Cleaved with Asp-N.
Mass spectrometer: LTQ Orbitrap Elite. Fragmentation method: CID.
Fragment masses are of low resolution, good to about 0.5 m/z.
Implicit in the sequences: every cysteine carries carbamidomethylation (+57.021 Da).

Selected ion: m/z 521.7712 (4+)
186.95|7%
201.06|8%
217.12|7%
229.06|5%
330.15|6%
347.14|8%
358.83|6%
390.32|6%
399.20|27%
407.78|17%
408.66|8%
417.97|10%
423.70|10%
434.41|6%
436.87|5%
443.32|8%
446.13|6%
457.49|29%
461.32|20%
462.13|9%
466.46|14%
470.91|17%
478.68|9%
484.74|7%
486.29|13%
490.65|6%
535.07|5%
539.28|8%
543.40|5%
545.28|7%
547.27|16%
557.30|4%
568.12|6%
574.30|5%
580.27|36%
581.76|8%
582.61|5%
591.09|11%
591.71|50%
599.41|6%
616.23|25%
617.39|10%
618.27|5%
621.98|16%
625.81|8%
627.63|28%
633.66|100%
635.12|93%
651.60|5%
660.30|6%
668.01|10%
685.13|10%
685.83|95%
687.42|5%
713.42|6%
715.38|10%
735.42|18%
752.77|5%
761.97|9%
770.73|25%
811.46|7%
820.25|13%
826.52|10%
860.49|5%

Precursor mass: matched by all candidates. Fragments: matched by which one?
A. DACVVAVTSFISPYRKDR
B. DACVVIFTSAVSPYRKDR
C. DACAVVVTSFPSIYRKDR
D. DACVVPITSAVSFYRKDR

Answer A: DACVVAVTSFISPYRKDR.

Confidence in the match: 99%
Matched peaks: b2 (186.95) | b3 (347.14) | y10^3 (423.70) | b9-H2O^2 (443.32) | b4 (446.13) | y11^3 (457.49) | y7^2 (461.32) | b5 (545.28) | y14^3 (547.27) | y4-NH3 (557.30) | y4 (574.30) | y15^3 (580.27) | y9^2 (591.71) | b6 (616.23) | b6 13C (617.39) | y16^3 (633.66) | y10^2 (635.12) | y11^2 (685.83) | b7 (715.38) | y13^2 (770.73) | y14^2 (820.25)